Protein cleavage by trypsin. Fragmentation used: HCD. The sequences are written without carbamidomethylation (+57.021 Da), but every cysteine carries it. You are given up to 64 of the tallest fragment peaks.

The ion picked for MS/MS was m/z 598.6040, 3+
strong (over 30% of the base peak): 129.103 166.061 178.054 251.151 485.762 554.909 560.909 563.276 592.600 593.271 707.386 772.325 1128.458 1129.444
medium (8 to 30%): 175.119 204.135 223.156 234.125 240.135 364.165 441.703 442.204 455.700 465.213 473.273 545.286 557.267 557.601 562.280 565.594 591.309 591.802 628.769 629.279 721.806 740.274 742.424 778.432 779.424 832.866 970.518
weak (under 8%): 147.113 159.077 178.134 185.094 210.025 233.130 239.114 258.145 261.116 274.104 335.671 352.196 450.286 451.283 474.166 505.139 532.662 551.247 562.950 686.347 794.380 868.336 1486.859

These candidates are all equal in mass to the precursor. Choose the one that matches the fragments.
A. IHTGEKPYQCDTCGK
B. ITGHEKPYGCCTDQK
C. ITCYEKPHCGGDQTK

Best fit: A

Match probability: 99%
Ion assignments: b2 = 251.151, y9 = 1128.458, y1-H2O = 129.103, y13(2+) = 772.325, y14(3+) = 560.909, prec-H2O(3+) = 592.600, y12(2+) = 721.806, y4 = 465.213, y6 = 740.274, y3 = 364.165, y2 = 204.135, y10(2+) = 628.769, a2 = 223.156, y7 = 868.336, y1 = 147.113, b3 = 352.196